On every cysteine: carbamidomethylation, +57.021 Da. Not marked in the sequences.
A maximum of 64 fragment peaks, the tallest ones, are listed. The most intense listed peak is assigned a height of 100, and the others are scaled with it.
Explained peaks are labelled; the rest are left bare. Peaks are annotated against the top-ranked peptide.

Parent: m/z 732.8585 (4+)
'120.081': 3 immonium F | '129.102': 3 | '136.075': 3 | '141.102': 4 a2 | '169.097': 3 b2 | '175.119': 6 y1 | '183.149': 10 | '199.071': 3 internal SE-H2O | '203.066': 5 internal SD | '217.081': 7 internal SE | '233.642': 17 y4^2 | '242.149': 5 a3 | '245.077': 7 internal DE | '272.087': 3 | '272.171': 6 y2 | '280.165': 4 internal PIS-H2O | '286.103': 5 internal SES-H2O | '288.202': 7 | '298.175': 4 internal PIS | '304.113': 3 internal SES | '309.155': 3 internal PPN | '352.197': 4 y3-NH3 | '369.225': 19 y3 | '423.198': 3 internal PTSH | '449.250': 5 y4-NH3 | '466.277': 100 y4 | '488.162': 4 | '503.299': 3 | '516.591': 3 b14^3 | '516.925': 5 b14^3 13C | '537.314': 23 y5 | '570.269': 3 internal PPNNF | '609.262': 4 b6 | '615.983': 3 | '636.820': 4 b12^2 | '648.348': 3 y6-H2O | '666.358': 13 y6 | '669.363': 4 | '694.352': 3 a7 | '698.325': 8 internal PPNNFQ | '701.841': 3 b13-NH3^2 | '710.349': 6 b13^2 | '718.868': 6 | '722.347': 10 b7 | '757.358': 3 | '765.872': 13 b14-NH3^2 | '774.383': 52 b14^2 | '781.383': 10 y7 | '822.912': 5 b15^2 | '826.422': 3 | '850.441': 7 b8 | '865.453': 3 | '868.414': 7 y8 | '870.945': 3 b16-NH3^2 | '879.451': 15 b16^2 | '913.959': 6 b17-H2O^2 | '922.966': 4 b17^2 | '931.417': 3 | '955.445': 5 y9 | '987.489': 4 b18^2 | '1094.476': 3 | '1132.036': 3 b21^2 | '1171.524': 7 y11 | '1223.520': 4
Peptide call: APTSHDLKPPNNFQPISESSDEAPPPR (99%)
Mods: none
Molecular formula: C127H194N36O44
Calculated monoisotopic mass: 2927.4050 Da
Mass error: -0.0 ppm
Matched intensity: 87%
Backbone bonds with an ion: 19 of 26
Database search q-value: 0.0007
Observed mass: 2927.405 Da
Order taken from the database: A1-P2, T3-D6, P9-N12

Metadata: Digestion was done with trypsin. Run on Orbitrap Fusion.